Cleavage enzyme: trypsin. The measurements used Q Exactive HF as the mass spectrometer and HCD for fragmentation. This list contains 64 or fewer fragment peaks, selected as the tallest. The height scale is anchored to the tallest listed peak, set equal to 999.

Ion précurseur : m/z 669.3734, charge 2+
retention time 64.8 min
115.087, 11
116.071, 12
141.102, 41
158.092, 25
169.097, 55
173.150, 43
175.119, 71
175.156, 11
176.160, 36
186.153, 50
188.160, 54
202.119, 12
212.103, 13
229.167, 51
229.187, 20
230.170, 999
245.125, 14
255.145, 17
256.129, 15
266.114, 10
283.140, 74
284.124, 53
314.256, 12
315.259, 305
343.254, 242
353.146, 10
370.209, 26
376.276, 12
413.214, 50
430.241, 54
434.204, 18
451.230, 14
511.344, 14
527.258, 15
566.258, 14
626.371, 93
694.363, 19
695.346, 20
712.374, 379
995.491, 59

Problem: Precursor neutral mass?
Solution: 1336.732 Da. Working: subtract the proton mass 1.00728 from the m/z, then multiply by 2.

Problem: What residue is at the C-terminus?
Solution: R, arginine.

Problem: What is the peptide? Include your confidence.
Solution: [TMT6plex]-IPADPANPASR, firm

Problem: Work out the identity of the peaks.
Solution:
m/z 141.102: PA-CO internal
m/z 158.092: y1-NH3
m/z 169.097: PA internal
m/z 175.119: y1
m/z 212.103: NP internal
m/z 230.170: whole tag
m/z 245.125: y2-NH3
m/z 256.129: PAS internal
m/z 283.140: PAN internal
m/z 284.124: PAD internal
m/z 315.259: a1
m/z 343.254: b1
m/z 413.214: y4-NH3
m/z 430.241: y4
m/z 451.230: PANPA internal
m/z 511.344: b3
m/z 527.258: y5-NH3
m/z 566.258: PADPAN internal
m/z 626.371: b4
m/z 694.363: y7-H2O
m/z 695.346: y7-NH3
m/z 712.374: y7
m/z 995.491: y10

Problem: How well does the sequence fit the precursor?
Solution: m/z (calc) = 669.3724; error = +1.5 ppm.

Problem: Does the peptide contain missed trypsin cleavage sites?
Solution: Missed sites: 0.

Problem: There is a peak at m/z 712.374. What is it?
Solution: Identity of m/z 712.374: y7 - the last 7 residues (PANPASR), charge 1+.